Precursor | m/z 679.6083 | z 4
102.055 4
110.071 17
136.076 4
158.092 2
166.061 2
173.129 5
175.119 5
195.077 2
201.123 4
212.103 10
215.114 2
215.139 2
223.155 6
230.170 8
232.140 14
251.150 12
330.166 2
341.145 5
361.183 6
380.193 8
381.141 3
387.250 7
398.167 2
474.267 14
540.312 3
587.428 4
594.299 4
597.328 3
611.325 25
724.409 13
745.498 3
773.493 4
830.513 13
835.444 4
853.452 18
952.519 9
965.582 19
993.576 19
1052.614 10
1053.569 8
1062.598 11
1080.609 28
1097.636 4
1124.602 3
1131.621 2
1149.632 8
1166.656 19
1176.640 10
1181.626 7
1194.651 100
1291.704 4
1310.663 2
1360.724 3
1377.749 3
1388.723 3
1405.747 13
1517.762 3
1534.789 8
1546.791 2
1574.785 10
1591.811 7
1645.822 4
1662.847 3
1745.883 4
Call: [TMT6plex]-K[TMT6plex]GEGYSNPNEGATVEIHLEGR (prob. 0.99)
Formula: C111[13C]8H189N31[15N]2O39
Explained intensity: 94%
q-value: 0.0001
Protein: Peptidyl-prolyl cis-trans isomerase FKBP5 (FKBP5, Q13451)
Residues: 155-175
Order not fixed by the main ion series: G2-E3
Assigned peaks:
102.055 4 E immonium
110.071 17 H immonium
136.076 4 Y immonium
158.092 2 y1-NH3+
166.061 2 ?
173.129 5 int. TV-CO
175.119 5 y1+
195.077 2 ?
201.123 4 int. TV
212.103 10 int. NP
215.114 2 y2-NH3+
215.139 2 ?
223.155 6 int. IH-CO
230.170 8 cleaved tag
232.140 14 y2+
251.150 12 int. IH
330.166 2 int. TVE
341.145 5 int. PNE
361.183 6 y3+
380.193 8 int. EIH
381.141 3 ?
387.250 7 b3++
398.167 2 int. PNEG
474.267 14 y4+
540.312 3 ?
587.428 4 b1+
594.299 4 y5-NH3+
597.328 3 ?
611.325 25 y5+
724.409 13 y6+
745.498 3 a3+
773.493 4 b3+
830.513 13 b4+
835.444 4 y7-H2O+
853.452 18 y7+
952.519 9 y8+
965.582 19 a5+
993.576 19 b5+
1052.614 10 a6+
1053.569 8 y9+
1062.598 11 b6-H2O+
1080.609 28 b6+
1097.636 4 ?
1124.602 3 y10+
1131.621 2 ?
1149.632 8 ?
1166.656 19 a7+
1176.640 10 b7-H2O+
1181.626 7 y11+
1194.651 100 b7+
1291.704 4 b8+
1310.663 2 y12+
1360.724 3 ?
1377.749 3 a9+
1388.723 3 b9-NH3+
1405.747 13 b9+
1517.762 3 b10-NH3+
1534.789 8 b10+
1546.791 2 ?
1574.785 10 b11-NH3+
1591.811 7 b11+
1645.822 4 b12-NH3+
1662.847 3 b12+
1745.883 4 b13-H2O+

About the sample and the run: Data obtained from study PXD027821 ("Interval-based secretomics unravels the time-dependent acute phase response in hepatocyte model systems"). Source organism: Homo sapiens. Experimental condition: material: secretome (cell culture supernatant). Proteolysis: trypsin. The measurements were made on Q Exactive.